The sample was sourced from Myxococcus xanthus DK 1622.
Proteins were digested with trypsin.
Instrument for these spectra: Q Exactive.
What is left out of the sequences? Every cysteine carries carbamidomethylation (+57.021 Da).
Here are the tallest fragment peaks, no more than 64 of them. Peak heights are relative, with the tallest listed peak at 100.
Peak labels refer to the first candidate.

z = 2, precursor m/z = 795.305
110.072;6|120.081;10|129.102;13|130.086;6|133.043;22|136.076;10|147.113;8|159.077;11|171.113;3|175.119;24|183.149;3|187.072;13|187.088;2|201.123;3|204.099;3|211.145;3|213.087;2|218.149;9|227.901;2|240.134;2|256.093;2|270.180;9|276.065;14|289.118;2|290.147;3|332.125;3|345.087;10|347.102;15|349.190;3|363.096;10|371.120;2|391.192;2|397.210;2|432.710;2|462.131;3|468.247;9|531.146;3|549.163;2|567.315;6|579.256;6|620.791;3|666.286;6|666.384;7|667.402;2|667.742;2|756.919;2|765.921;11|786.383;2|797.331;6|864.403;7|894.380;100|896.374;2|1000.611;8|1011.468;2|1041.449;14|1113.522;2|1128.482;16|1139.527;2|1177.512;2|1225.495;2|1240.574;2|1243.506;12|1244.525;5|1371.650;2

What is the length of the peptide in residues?
14 residues in total.

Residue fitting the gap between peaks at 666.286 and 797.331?
Gap: 131.045 | Match: methionine (M) | Residue mass: 131.040

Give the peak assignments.
175.119 [y1]; 290.147 [y2]; 391.192 [y3]; 579.256 [y5]; 666.286 [y6]; 797.331 [y7]; 894.380 [y8]; 1041.449 [y9]; 1128.482 [y10]; 1243.506 [y11]; 187.072 [b2]; 347.102 [b3]; 462.131 [b4]; 549.163 [b5]; 1225.495 [y11-H2O]; 531.146 [b5-H2O]; 159.077 [a2]; 276.065 [int. CD]; 345.087 [int. CDS-H2O]; 363.096 [int. CDS]; 120.081 [imm. F]; 133.043 [imm. C(cam)]

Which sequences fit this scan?
1. DACDSFPMSGMTDR, very high, 99%

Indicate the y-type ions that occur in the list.
y1, y2, y3, y5, y6, y7, y8, y9, y10 and y11.

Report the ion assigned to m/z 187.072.
At m/z 187.072: b2, corresponding to the first 2 residues (DA), charge 1+.

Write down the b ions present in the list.
b2, b3, b4 and b5.

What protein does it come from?
phosphoglycolate phosphatase (MXAN_3057, Q1D7V8), residues 40 to 53.